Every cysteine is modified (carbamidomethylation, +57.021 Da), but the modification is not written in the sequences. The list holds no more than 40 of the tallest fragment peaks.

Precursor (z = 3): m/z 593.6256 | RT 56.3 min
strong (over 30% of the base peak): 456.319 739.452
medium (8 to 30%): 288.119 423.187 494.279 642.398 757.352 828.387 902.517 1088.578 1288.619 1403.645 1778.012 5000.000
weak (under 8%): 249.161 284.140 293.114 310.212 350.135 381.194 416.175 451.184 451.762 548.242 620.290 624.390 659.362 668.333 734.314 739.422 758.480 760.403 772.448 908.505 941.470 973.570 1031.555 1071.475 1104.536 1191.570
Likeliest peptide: LYVDPSYIAHATDDAK (99%)
Modified residues: none
Molecular formula: C80H119N19O27
Mass error: +1.5 ppm
Explained intensity: 19%
Bonds covered: 8 of 15
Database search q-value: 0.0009
Order taken from the database: L1-V3, A11-K16
Fragment annotation: 620.290 [y6+], 757.352 [y7+], 828.387 [y8+], 941.470 [y9+], 1104.536 [y10+], 1191.570 [y11+], 1288.619 [y12+], 1403.645 [y13+], 249.161 [a2+]

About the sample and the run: Sample: Adineta vaga. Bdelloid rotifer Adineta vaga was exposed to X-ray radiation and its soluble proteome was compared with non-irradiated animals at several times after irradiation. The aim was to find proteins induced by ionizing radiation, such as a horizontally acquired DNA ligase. Conditions of this sample: material: whole animal soluble protein extract. Enzymatic digestion was performed using trypsin. Note that the instrument was timsTOF Pro.